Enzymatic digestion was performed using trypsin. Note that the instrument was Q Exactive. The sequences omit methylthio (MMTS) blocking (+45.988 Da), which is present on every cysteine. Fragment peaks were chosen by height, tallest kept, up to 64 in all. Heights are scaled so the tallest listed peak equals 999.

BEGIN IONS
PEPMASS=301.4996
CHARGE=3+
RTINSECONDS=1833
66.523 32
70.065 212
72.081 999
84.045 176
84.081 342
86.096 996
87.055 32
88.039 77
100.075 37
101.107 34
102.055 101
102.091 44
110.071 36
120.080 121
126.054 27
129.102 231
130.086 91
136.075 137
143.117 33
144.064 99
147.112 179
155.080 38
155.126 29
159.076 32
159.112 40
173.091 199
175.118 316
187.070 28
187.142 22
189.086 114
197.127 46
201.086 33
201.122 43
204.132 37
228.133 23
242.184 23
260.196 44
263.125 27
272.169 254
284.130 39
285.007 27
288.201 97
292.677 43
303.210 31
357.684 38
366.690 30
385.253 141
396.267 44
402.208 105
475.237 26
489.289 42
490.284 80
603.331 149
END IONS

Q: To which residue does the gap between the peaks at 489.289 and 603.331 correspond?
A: Gap: 114.042 | Match: asparagine (N) | Residue mass: 114.043

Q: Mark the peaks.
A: 147.112 (y1 +K) | 303.210 (y2 +R) | 489.289 (y3 +W) | 603.331 (y4 +N) | 366.690 (y5++ +E) | 402.208 (y6++ +A) | 129.102 (y1-H2O) | 130.086 (y1-NH3) | 357.684 (y5-H2O++) | 143.117 (a2) | 72.081 (imm. V) | 84.045 (imm. E-H2O) | 84.081 (imm. K-NH3) | 87.055 (imm. N) | 101.107 (imm. K) | 102.055 (imm. E)

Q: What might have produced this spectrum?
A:
- VAENWRK, 99%

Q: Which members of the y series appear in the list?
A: y1, y2, y3, y4, y5 and y6.

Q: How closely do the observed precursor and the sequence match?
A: Theoretical m/z 301.4996; mass error 0.0 ppm.

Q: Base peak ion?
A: You are looking at imm. V at m/z 72.081, which corresponds to the immonium ion of valine.